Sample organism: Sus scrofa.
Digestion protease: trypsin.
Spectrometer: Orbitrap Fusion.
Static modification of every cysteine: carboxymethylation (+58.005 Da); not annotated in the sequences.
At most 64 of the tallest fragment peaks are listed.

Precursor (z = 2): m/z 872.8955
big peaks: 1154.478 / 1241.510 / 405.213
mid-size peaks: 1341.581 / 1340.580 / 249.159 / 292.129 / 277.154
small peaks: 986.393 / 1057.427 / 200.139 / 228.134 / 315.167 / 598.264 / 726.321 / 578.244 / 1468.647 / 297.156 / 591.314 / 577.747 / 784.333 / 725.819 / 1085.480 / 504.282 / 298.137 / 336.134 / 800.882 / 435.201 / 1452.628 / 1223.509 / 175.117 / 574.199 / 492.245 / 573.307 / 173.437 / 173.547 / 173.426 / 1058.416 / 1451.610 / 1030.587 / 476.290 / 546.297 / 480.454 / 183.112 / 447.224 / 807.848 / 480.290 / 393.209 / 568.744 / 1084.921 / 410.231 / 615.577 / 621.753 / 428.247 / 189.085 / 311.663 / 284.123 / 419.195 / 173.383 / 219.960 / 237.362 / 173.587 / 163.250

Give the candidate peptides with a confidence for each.
LYQVSPADSGEYVCR
P(correct): 99%

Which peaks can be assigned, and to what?
y1 (175.117), internal QV-CO (200.139), internal QV (228.134), a2 (249.159), b2 (277.154), internal PAD (284.123), internal YQ (292.129), internal QVS-H2O (297.156), internal QVS (315.167), y2 (336.134), b3 (405.213), y3 (435.201), a4 (476.290), b4 (504.282), y10-H2O++ (568.744), b5-H2O (573.307), y10++ (577.747), y10++ iso1 (578.244), b5 (591.314), y4 (598.264), y13-H2O++ (725.819), y13-H2O++ iso1 (726.321), y6 (784.333), y14-NH3++ (807.848), y8 (986.393), y9 (1057.427), y10 (1154.478), y11-H2O (1223.509), y11 (1241.510), y12 (1340.580), y12 iso1 (1341.581), y13-NH3 (1451.610), y13 (1468.647)